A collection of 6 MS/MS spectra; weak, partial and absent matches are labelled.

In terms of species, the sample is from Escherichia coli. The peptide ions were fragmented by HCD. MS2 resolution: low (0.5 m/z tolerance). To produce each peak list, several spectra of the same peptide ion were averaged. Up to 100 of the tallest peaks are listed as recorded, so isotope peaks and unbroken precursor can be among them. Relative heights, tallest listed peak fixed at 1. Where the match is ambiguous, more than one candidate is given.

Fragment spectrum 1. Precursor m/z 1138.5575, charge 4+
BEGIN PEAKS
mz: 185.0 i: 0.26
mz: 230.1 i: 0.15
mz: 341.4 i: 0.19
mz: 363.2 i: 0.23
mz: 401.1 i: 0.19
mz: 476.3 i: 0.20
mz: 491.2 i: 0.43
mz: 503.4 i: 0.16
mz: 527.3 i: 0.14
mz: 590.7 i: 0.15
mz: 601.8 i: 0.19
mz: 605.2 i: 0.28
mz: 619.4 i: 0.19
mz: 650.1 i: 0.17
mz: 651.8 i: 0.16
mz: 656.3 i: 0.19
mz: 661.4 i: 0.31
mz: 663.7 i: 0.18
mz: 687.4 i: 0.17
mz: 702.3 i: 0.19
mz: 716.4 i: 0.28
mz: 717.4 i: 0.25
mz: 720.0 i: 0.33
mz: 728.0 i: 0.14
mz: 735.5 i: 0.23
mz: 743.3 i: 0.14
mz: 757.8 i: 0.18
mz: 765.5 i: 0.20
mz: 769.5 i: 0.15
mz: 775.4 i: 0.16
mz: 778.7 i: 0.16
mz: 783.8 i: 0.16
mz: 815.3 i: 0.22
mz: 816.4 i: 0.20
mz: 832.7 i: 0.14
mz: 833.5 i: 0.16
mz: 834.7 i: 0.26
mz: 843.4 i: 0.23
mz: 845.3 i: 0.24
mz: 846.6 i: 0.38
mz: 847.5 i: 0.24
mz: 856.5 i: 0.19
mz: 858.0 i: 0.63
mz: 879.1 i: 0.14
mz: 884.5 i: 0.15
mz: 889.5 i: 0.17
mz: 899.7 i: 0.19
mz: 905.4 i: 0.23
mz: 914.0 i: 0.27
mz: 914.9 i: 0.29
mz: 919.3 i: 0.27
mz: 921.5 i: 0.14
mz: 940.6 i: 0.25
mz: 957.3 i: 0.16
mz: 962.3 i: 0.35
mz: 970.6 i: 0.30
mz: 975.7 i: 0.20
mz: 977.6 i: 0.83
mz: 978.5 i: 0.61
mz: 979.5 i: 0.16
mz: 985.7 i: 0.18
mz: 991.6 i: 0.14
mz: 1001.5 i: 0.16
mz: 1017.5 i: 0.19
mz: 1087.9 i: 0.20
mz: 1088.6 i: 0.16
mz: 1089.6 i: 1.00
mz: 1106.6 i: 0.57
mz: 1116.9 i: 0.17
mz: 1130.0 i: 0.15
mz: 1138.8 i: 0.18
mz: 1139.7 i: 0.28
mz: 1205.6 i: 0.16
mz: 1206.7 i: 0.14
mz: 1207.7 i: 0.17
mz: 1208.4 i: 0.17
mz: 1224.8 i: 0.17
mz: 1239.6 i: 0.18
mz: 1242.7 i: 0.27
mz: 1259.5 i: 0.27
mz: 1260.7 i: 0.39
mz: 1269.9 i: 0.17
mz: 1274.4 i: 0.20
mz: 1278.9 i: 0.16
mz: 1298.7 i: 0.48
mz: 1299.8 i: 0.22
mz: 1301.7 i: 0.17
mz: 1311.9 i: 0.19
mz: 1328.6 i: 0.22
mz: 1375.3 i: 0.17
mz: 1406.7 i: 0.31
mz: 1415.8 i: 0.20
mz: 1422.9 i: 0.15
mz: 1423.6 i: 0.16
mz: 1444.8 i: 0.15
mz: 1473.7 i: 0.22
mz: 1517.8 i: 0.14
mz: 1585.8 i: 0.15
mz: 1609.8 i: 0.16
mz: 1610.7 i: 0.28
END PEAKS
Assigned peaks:
- 363.2: y3 +TSR
- 476.3: y4 +I
- 605.2: y5 +E
- 720.0: y6 +D
- 833.5: y7 +L
- 977.6: y9 +GS
- 1106.6: y10 +E
- 619.4: y11++ +M
- 1423.6: y13 +DA
- 1609.8: y15 +GE
- 185.0: b2 +AL
- 527.3: b5 +TQL
- 991.6: b9
- 1260.7: b11 +LR
- 914.0: b16++
- 970.6: b17++ +L
- 702.3: y6-H2O
- 1088.6: y10-H2O
- 1406.7: y13-NH3
- 978.5: y9 13C
Ranked matches:
1. ALTQLDGYELRPQDILLPDYDAATVAVGEDAMEGSLDEITSR	very likely
Modified residues: none | Calculated monoisotopic mass: 4550.2010 Da | Matched intensity: 25% | Organism: Escherichia coli

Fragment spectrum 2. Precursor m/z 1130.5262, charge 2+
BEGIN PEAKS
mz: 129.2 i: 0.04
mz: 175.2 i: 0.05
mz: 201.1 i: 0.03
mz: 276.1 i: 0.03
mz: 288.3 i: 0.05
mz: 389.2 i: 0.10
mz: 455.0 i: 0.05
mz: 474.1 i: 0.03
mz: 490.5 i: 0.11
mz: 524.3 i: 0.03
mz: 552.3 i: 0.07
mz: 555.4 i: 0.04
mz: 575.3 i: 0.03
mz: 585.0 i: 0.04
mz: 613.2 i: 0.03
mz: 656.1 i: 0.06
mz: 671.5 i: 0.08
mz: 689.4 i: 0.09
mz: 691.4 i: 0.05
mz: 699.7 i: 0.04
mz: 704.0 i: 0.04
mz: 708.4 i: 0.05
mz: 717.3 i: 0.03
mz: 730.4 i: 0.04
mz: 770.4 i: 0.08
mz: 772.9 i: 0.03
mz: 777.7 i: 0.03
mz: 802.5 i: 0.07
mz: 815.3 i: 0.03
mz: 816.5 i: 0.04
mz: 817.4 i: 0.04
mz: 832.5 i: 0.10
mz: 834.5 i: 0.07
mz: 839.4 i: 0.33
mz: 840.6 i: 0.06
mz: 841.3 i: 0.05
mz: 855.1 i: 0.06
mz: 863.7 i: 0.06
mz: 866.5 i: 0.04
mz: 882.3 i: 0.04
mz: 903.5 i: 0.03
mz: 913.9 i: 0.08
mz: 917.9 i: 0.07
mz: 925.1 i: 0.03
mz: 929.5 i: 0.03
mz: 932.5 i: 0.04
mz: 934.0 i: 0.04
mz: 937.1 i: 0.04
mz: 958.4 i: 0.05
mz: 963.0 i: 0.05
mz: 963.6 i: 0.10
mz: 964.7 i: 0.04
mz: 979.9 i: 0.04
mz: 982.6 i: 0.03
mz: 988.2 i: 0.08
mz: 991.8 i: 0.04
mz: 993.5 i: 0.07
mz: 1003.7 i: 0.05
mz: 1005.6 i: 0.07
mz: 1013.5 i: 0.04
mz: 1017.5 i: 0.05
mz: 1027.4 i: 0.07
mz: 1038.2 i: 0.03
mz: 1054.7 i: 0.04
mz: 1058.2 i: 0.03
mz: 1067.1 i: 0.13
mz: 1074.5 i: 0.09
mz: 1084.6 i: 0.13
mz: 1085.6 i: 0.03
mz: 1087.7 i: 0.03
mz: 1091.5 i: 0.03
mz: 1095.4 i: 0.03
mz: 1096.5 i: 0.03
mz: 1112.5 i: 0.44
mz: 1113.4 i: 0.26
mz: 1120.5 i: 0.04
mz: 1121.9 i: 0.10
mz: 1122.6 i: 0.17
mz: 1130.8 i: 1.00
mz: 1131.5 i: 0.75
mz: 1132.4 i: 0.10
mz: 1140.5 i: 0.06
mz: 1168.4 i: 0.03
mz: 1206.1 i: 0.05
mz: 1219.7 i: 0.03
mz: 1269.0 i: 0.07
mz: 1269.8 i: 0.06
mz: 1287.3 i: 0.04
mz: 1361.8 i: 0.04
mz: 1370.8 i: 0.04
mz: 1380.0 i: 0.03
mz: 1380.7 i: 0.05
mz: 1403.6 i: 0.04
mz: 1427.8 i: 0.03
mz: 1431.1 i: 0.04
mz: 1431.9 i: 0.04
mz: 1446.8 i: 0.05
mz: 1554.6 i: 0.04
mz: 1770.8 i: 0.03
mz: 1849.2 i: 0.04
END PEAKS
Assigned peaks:
- 276.1: y2 +EK
- 389.2: y3 +L
- 552.3: y4 +Y
- 689.4: y5 +H
- 802.5: y6 +I
- 1017.5: y8 +TN
- 1074.5: y9 +G
- 474.1: b4
- 717.3: b6 +EN
- 855.1: b15++
- 129.2: y1-H2O
- 1112.5: b9-NH3
- 1168.4: b10-H2O
- 1554.6: b14-NH3
- 575.3: a5
- 1113.4: b9-NH3 13C
Ranked matches:
1. IMNDENFQHGGTNIHYLEK	near certain
Modified residues: none | Calculated monoisotopic mass: 2259.0379 Da | Matched intensity: 19% | Organism: Escherichia coli

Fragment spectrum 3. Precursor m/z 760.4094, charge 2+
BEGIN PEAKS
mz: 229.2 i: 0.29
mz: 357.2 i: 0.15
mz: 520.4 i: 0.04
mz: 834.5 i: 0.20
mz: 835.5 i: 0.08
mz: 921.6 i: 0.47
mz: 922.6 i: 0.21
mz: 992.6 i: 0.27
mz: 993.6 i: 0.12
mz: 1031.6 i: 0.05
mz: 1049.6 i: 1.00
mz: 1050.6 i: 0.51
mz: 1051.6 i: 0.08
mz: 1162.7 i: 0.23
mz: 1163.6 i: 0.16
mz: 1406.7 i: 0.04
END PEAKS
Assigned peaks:
- 520.4: y4
- 834.5: y7 +SIN
- 921.6: y8 +S
- 992.6: y9 +A
- 1049.6: y10 +G
- 1162.7: y11 +L
- 1406.7: y13 +N(deam)E
- 229.2: b2 +LN(deam)
- 1031.6: y10-H2O
- 835.5: y7 13C
- 922.6: y8 13C
- 993.6: y9 13C
- 1050.6: y10 13C
- 1163.6: y11 13C
Ranked matches:
1. LN(deam)ELGASSINFVVR	very likely
2. LNELGASSIN(deam)FVVR	long shot
Modified residues: deamidation on N2 | Calculated monoisotopic mass: 1518.8042 Da | Matched intensity: 94% | Organism: Escherichia coli

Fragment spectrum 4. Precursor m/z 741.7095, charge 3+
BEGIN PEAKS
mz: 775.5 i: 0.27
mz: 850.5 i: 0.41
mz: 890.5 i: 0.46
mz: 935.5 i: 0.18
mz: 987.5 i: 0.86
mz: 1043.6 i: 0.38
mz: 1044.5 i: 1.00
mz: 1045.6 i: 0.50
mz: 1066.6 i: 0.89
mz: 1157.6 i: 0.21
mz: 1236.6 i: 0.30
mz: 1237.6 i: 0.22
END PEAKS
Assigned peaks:
- 775.5: y7
- 890.5: y8 +N(deam)
- 987.5: y9 +P
- 1044.5: y10 +G
- 1157.6: y11 +L
- 850.5: b8
- 1066.6: b10 +SE
- 1236.6: b12 +LG
- 935.5: y18-NH3++
- 1045.6: y10 13C
- 1237.6: b12 13C
Ranked matches:
1. ISHGQVDLSELGPN(deam)ADELLSK	very likely
Modified residues: deamidation on N14 | Calculated monoisotopic mass: 2222.1067 Da | Matched intensity: 93% | Organism: Escherichia coli

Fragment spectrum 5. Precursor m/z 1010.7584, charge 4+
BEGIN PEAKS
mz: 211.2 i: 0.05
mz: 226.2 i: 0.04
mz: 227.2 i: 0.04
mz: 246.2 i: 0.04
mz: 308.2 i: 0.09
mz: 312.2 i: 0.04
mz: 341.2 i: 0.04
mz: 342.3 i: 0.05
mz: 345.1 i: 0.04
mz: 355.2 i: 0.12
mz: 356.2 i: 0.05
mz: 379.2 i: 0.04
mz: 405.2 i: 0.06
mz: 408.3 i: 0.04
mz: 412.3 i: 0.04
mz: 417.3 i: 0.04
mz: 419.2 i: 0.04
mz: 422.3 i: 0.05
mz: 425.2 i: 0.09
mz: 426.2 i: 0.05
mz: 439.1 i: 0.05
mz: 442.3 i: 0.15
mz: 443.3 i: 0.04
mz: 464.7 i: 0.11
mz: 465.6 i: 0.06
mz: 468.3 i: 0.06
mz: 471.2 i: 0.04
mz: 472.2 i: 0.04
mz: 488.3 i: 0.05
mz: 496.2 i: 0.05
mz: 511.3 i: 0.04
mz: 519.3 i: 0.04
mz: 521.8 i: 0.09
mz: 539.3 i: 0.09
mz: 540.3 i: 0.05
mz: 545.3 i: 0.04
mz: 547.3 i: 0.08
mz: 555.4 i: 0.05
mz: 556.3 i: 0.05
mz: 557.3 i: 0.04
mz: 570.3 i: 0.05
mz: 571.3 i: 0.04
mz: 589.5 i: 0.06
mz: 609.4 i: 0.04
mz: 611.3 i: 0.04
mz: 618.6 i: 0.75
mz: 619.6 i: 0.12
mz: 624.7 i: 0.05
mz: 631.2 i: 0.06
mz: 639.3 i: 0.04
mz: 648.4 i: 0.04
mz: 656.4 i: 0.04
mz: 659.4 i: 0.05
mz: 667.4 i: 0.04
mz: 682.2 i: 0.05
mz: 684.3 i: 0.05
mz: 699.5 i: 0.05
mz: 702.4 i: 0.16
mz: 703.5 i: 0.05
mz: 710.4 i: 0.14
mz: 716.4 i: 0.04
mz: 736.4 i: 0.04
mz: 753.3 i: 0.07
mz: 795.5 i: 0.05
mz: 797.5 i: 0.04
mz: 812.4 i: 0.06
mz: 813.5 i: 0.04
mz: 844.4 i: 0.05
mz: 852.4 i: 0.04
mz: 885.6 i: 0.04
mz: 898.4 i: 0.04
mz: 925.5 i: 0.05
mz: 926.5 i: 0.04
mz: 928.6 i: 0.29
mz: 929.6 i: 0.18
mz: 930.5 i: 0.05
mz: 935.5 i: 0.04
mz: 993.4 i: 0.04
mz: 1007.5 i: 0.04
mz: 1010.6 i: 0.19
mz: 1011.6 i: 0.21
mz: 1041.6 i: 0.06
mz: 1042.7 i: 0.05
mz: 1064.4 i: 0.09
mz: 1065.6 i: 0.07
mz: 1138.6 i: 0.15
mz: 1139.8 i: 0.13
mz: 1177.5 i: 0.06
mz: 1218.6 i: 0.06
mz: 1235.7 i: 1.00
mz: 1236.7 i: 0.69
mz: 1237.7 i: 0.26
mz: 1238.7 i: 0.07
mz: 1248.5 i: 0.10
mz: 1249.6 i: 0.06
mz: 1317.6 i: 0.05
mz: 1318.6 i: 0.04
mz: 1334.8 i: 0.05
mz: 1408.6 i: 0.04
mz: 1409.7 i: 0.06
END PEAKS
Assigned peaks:
- 345.1: y3 +GLR
- 442.3: y4 +P
- 555.4: y5 +L
- 702.4: y6 +F
- 928.6: y8 +PE
- 464.7: y8++
- 1041.6: y9 +L
- 521.8: y9++
- 1138.6: y10 +P
- 1235.7: y11 +P
- 618.6: y11++
- 1334.8: y12 +V
- 419.2: b4
- 547.3: b5 +Q
- 710.4: b6 +Y
- 935.5: b8 +PQ
- 1064.4: b9 +E
- 1177.5: b10 +I
- 1248.5: b11 +A
- 1408.6: b12 +C(cam)
- 425.2: y4-NH3
- 1218.6: y11-NH3
- 443.3: y4 13C
- 703.5: y6 13C
- 929.6: y8 13C
- 1042.7: y9 13C
- 1139.8: y10 13C
- 1236.7: y11 13C
- 1249.6: b11 13C
Ranked matches:
1. AAFEQYPQEIAC(cam)IIVEPVAGNMNC(cam)VPPLPEFLPGLR	very likely
Modified residues: carbamidomethylation on C12 and carbamidomethylation on C24 | Calculated monoisotopic mass: 4039.0046 Da | Matched intensity: 54% | Organism: Escherichia coli

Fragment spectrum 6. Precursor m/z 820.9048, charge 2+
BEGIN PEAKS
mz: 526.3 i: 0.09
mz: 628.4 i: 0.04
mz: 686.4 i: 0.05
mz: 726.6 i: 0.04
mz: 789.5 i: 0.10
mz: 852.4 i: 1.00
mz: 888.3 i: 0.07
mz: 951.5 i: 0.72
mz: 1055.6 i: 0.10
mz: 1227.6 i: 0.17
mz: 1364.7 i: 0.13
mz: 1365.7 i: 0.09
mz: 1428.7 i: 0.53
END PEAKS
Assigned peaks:
- 852.4: y7
- 951.5: y8 +V
- 1227.6: y10 +EF
- 1428.7: y12 +SN
- 789.5: b7
- 526.3: b5-NH3
Ranked matches:
1. LVSNEFVAMM(ox)DLQK	toss-up
2. LVSNEFVAM(ox)MDLQK	toss-up
Organism: Escherichia coli